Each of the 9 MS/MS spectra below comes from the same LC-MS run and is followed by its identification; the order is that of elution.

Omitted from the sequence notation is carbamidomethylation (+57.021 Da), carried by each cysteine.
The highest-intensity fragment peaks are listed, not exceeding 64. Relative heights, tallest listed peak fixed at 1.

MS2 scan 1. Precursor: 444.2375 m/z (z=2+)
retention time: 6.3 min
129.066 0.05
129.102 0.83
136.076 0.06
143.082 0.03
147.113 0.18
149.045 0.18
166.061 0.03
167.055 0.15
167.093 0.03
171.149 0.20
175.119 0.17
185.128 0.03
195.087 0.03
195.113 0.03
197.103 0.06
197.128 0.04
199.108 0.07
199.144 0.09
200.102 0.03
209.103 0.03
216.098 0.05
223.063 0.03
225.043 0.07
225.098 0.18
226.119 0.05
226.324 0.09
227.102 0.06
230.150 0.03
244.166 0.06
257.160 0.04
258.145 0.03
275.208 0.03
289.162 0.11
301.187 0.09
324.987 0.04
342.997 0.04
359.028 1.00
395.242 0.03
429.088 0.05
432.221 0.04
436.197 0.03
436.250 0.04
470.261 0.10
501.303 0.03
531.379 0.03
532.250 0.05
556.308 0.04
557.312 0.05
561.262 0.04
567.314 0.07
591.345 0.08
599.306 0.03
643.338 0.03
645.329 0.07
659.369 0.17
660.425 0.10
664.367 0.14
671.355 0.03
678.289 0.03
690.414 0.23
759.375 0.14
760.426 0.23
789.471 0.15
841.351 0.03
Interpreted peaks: 175.119 is y1 +R; 289.162 is y2 +N; 532.250 is y4 +QD; 645.329 is y5 +I; 759.375 is y6 +N; 226.119 is b2-NH3
Likeliest peptide: KNIQDNR
Match probability: 90%
Calculated monoisotopic mass: 886.4621 Da
Explained intensity: 9%

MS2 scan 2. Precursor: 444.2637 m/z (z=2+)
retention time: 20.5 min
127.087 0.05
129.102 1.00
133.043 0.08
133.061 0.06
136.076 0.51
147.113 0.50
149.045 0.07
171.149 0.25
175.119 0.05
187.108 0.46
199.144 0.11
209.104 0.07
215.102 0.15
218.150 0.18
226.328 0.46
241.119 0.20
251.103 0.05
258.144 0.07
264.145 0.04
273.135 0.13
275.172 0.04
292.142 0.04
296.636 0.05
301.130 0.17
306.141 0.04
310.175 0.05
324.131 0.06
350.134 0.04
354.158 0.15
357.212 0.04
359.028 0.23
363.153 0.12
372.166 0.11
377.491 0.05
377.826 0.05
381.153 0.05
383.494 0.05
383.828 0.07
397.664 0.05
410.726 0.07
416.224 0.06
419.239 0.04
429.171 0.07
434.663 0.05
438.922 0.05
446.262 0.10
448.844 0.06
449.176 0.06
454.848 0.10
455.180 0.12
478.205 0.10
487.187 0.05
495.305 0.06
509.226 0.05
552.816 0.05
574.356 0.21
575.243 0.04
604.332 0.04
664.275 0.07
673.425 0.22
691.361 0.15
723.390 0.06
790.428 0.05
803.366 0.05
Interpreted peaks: 147.113 is y1 +K; 218.150 is y2 +A; 446.262 is y4 +EV; 574.356 is y5 +K; 673.425 is y6 +V; 215.102 is b2 +DV; 129.102 is y1-H2O; 187.108 is a2; 357.212 is internal VKE
Likeliest peptide: DVVKEVAK
Match probability: 99%
Calculated monoisotopic mass: 886.5124 Da
Explained intensity: 36%

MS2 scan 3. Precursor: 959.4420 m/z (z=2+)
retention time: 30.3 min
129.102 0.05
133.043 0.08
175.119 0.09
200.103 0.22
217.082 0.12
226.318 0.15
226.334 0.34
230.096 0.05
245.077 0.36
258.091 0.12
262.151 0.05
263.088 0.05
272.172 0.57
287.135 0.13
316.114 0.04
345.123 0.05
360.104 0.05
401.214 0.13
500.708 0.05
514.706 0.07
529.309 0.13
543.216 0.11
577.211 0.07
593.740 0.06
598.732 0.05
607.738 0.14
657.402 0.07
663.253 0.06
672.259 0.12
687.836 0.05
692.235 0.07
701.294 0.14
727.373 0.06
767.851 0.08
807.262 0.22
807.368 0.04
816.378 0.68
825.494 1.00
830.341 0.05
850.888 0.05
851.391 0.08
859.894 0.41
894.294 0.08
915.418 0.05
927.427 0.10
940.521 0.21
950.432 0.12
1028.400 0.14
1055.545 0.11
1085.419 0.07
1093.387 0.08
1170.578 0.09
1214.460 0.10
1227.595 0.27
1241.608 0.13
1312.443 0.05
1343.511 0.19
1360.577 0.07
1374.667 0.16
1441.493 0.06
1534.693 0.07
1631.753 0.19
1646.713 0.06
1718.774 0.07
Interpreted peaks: 175.119 is y1 +R; 272.172 is y2 +P; 401.214 is y3 +E; 529.309 is y4 +K; 657.402 is y5 +K; 825.494 is y7 +PA; 940.521 is y8 +D; 1055.545 is y9 +D; 1170.578 is y10 +D; 1227.595 is y11 +G; 1374.667 is y12 +F; 687.836 is y12 2+; 1534.693 is y13 +C; 767.851 is y13 2+; 1631.753 is y14 +P; 816.378 is y14 2+; 1718.774 is y15 +S; 859.894 is y15 2+; 200.103 is b2 +AQ; 287.135 is b3 +S; 1093.387 is b10; 1646.713 is b15; 807.368 is y14-H2O 2+; 850.888 is y15-H2O 2+; 915.418 is y16-NH3 2+; 950.432 is precursor-H2O 2+; 230.096 is internal PC-CO; 258.091 is internal PC; 345.123 is internal SPC; 577.211 is internal PCFGD; 692.235 is internal PCFGDD; 133.043 is imm. C(cam); 851.391 is y15-H2O 2+ isotope
Likeliest peptide: AQSPCFGDDDPAKKEPR
Match probability: 99%
Calculated monoisotopic mass: 1916.8687 Da
Explained intensity: 63%
Protein's organism: Rattus norvegicus

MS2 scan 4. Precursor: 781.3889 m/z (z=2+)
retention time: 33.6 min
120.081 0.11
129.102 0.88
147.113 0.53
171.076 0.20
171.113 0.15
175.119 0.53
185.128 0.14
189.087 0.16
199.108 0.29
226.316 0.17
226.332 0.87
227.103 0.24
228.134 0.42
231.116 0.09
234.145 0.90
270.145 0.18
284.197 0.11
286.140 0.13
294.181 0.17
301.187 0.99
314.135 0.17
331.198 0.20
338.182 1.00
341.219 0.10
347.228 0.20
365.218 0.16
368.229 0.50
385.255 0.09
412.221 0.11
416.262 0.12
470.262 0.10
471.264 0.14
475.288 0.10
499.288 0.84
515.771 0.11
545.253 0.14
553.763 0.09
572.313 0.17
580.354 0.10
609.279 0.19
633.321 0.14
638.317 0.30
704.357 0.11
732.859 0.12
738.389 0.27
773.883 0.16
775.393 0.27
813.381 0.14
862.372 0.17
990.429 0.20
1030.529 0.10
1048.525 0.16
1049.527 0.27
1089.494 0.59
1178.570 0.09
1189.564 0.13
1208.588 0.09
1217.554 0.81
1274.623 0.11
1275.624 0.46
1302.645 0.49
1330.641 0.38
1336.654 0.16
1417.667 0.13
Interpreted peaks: 147.113 is y1 +K; 234.145 is y2 +S; 331.198 is y3 +P; 633.321 is y7; 704.357 is y8 +A; 775.393 is y9 +A; 1048.525 is y12 +SSV; 1274.623 is y14 +PE; 189.087 is b2 +TS; 129.102 is y1-H2O; 171.076 is b2-H2O; 270.145 is b3-H2O
Likeliest peptide: TSVPESSVAAGTGSPSK
Match probability: 99%
Calculated monoisotopic mass: 1560.7631 Da
Explained intensity: 22%
Protein's organism: Rattus norvegicus

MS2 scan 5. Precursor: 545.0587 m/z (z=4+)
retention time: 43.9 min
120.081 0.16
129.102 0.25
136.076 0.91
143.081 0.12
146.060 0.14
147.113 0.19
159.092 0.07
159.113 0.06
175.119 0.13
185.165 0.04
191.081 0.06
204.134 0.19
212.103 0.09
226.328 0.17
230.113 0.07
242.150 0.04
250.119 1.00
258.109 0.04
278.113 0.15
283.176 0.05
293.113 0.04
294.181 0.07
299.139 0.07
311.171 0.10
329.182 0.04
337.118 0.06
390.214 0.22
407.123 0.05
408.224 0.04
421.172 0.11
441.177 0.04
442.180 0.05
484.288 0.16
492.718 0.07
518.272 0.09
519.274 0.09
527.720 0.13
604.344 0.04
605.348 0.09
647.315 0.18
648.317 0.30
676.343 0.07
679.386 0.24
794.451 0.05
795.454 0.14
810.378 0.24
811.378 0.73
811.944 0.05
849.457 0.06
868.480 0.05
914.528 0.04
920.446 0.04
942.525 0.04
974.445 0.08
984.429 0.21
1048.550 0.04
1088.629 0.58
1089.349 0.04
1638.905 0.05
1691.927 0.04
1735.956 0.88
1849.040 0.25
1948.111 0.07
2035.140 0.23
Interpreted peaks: 175.119 is y1 +R; 1638.905 is y16; 1735.956 is y17 +P; 868.480 is y17 2+; 1849.040 is y18 +I; 1948.111 is y19 +V; 2035.140 is y20 +S; 143.081 is b2 +AA; 230.113 is b3 +S; 329.182 is b4 +V; 212.103 is b3-H2O; 311.171 is b4-H2O
Likeliest peptide: AASVIPGSASRPTPVRPSLSAR
Match probability: 90%
Calculated monoisotopic mass: 2176.2076 Da
Explained intensity: 20%
Protein's organism: Rattus norvegicus
Probably mixed in: NYYEQWGK (2+), giving 147.113 is y1; 204.134 is y2; 278.113 is b2; 390.214 is y3; 441.177 is b3; 518.272 is y4; 647.315 is y5; 810.378 is y6

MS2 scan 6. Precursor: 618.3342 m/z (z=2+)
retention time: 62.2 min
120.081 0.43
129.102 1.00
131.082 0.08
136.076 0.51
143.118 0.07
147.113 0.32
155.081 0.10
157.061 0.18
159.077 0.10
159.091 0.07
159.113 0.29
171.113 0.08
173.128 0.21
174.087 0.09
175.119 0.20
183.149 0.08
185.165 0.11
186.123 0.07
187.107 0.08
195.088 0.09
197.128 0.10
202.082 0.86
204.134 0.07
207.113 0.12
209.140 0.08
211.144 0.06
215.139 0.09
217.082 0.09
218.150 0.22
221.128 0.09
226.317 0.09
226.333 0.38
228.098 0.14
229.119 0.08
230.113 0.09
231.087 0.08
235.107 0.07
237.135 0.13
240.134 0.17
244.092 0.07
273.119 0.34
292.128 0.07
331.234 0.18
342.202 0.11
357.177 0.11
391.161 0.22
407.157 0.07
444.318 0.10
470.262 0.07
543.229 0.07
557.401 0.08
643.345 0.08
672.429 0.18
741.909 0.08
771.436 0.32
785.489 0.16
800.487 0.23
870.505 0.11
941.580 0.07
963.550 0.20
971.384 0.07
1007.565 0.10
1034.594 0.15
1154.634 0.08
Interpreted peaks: 147.113 is y1 +K; 218.150 is y2 +A; 331.234 is y3 +L; 444.318 is y4 +L; 557.401 is y5 +L; 672.429 is y6 +D; 800.487 is y7 +Q; 963.550 is y8 +Y; 1034.594 is y9 +A; 202.082 is b2 +SN; 273.119 is b3 +A; 129.102 is y1-H2O; 174.087 is a2; 342.202 is internal DLL; 357.177 is internal QDL; 407.157 is internal YQD; 470.262 is internal QDLL; 136.076 is imm. Y
Likeliest peptide: SNAYQDLLLAK
Match probability: 99%
Calculated monoisotopic mass: 1234.6558 Da
Explained intensity: 46%

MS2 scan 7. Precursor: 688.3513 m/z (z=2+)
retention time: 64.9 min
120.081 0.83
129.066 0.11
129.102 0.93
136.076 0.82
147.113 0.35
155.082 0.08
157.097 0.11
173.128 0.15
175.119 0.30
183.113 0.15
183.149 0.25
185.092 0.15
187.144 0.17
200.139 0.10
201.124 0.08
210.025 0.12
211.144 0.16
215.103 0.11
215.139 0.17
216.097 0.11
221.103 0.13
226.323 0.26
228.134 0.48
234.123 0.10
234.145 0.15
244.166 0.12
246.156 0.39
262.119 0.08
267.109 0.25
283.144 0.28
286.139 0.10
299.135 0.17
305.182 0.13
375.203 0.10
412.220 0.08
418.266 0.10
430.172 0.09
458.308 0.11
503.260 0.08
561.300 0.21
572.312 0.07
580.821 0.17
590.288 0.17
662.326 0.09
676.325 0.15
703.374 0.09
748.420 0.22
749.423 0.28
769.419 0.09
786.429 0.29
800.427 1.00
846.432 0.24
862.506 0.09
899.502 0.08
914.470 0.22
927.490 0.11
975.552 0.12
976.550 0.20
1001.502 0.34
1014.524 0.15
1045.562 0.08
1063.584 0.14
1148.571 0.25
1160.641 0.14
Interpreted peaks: 175.119 is y1 +R; 246.156 is y2 +A; 503.260 is y5 +AAD; 590.288 is y6 +S; 703.374 is y7 +L; 800.427 is y8 +P; 914.470 is y9 +N; 1001.502 is y10 +S; 1148.571 is y11 +F; 228.134 is b2 +IN; 375.203 is b3 +F; 200.139 is a2; 299.135 is internal SNP; 412.220 is internal SNPL; 120.081 is imm. F
Likeliest peptide: INFSNPLSAADAR
Match probability: 99%
Calculated monoisotopic mass: 1374.6892 Da
Explained intensity: 34%
Protein's organism: Rattus norvegicus

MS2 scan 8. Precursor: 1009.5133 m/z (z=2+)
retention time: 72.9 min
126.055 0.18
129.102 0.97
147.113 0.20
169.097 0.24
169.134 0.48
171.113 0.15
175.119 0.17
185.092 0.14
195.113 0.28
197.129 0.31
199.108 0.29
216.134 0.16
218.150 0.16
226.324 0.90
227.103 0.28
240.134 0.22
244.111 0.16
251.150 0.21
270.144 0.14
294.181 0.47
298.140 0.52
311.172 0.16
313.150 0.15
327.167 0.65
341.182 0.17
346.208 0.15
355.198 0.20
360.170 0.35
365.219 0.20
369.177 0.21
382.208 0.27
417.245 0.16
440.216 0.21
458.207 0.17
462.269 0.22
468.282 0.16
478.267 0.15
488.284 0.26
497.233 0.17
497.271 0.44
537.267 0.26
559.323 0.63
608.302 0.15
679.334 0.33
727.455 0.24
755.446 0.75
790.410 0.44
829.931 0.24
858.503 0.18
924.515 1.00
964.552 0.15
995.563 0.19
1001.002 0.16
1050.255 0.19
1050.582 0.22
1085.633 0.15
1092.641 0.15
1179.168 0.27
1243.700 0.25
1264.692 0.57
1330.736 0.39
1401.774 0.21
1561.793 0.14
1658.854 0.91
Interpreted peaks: 175.119 is y1 +R; 858.503 is y7; 1085.633 is y9 +QV; 1243.700 is y11 +SA; 1330.736 is y12 +S; 1401.774 is y13 +A; 1561.793 is y14 +C; 1658.854 is y15 +P; 829.931 is y15 2+; 360.170 is b3 +KAC; 1001.002 is precursor-NH3 2+
Likeliest peptide: KACPCASSAQVLQELLSR
Match probability: 90%
Calculated monoisotopic mass: 2017.0085 Da
Explained intensity: 16%
Protein's organism: Rattus norvegicus

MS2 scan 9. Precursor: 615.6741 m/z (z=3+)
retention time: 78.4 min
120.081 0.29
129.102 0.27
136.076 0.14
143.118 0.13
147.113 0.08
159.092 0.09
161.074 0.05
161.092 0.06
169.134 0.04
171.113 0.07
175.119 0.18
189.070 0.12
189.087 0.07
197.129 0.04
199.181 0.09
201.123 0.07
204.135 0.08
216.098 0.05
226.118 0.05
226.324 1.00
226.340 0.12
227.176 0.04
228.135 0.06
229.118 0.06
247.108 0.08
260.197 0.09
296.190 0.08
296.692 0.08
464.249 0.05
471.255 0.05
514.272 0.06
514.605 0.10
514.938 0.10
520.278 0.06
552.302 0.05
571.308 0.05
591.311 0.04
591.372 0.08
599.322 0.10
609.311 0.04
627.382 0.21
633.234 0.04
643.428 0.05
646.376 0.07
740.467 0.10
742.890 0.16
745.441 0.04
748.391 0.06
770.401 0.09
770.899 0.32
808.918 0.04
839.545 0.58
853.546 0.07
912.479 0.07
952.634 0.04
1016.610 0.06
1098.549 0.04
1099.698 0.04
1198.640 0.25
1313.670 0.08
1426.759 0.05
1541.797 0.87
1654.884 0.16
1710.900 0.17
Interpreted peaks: 175.119 is y1 +R; 643.428 is y5; 839.545 is y7 +PV; 952.634 is y8 +I; 1099.698 is y9 +F; 189.087 is b2 +TS; 633.234 is b6; 161.092 is a2; 120.081 is imm. F
Likeliest peptide: TSEAEDIFIPVLNIKR
Match probability: 90%
Calculated monoisotopic mass: 1844.0044 Da
Explained intensity: 17%
Probably mixed in: SGAYLIPLLER (2+), giving 216.098 is b3; 627.382 is y5; 740.467 is y6; 853.546 is y7; 1016.610 is y8

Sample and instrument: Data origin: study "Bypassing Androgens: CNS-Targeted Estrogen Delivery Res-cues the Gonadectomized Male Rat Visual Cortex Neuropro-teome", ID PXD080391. Sample organism: Rattus norvegicus. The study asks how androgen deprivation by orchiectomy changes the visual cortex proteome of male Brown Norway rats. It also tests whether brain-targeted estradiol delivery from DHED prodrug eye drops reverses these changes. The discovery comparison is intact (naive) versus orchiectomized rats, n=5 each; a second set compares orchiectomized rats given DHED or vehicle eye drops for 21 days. Proteolysis was carried out with trypsin. Analysis was carried out on Orbitrap Exploris 480.